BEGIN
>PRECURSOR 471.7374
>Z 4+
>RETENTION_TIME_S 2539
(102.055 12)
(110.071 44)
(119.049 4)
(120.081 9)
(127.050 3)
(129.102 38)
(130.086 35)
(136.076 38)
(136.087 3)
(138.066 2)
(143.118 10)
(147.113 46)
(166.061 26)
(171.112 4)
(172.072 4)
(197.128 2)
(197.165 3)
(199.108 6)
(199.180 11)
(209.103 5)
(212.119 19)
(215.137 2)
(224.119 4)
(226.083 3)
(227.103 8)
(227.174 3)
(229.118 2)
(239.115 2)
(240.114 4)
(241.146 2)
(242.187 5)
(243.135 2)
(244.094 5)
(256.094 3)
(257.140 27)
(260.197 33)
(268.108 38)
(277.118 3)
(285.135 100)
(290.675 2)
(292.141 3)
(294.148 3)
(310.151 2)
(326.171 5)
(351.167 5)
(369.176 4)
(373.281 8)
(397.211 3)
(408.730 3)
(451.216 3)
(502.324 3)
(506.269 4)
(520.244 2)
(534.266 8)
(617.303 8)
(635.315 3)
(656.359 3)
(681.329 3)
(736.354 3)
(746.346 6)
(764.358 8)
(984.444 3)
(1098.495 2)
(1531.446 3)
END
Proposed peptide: FHPEVAHTEYGNEILK
How sure: 90%
Alternatives: n/a
PTMs: none; Elemental formula: C86H126N22O26; Precursor mass error: -0.5 ppm; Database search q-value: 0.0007; From protein: GMP synthase [glutamine-hydrolyzing] subunit A (guaAA, Q58970); Measured neutral mass: 1882.920 Da; Specificity: one end was not made by the enzyme; Residues whose order the peaks leave open: F1-H2, P3-A6, H7-N12
Assignments:
  285.135 b2
  147.113 y1
  110.071 imm. H
  136.076 imm. Y
  129.102 y1-H2O
  130.086 y1-NH3
  260.197 y2
  257.140 a2
  102.055 imm. E
  199.180 int(IL-CO)
  143.118 int(VA-CO)
  120.081 imm. F
  534.266 int(PEVAH)
  227.103 int(PE)
  373.281 y3
  199.108 int(PE-CO)
  326.171 int(PEV)
  244.094 int(NE)
  209.103 int(AH)
  242.187 y2-H2O
  172.072 int(GN)
  171.112 int(VA)
  681.329 b6
  635.315 int(PEVAHT)
  502.324 y4
  226.083 int(NE-H2O)
  292.141 int(AHT-H2O)
  656.359 y6-NH3
  397.211 int(PEVA)
  227.174 int(IL)
  451.216 b8-H2O^2
  239.115 int(HT)
  243.135 int(EI)
  215.137 int(EI-CO)
  229.118 int(EV)
  310.151 int(AHT)

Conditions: The sample derives from Methanocaldococcus jannaschii. The sample: material: purified recombinant glutamine amidotransferase, in-gel tryptic peptides; genotype: D110N substitution. Digested with trypsin. Instrument for these spectra: Q Exactive HF.